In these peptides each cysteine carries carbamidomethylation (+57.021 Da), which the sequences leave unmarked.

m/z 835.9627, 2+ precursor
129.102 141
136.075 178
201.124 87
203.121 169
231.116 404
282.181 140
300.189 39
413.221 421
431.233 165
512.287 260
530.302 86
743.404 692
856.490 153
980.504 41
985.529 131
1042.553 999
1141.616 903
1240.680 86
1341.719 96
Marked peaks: int(VT) (201.124); a2 (203.121); b2 (231.116); int(VTV-H2O) (282.181); int(VTV) (300.189); b4-H2O (413.221); b4 (431.233); b5-H2O (512.287); b5 (530.302); y7 (743.404); y8 (856.490); y9 (985.529); y10 (1042.553); y11 (1141.616); y12 (1240.680); y13 (1341.719)
Suggested sequence: VMVTVVGEIPLGTAER, probability 0.95
Modifications: none; Molecular formula: C73H127N19O23S; Monoisotopic mass: 1669.9073 Da; Error: +2.1 ppm; Protein: Sigma factor AlgU regulatory protein MucB (mucB, Q88MY9); Residues: 292-307; Order not shown by the fragments: V1-M2, P10-R16

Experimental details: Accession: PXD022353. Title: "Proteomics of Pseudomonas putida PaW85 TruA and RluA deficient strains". Species: Pseudomonas putida KT2440. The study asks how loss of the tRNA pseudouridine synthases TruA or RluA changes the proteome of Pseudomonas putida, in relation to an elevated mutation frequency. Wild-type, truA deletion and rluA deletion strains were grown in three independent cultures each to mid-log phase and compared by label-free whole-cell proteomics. Sample conditions: strain: PaW85 (KT2440 isogenic); material: whole cells; genotype: wild type; medium: M9 glucose + casamino acids; time: mid-log phase. Protease: trypsin. For these measurements the instrument was LTQ Orbitrap XL.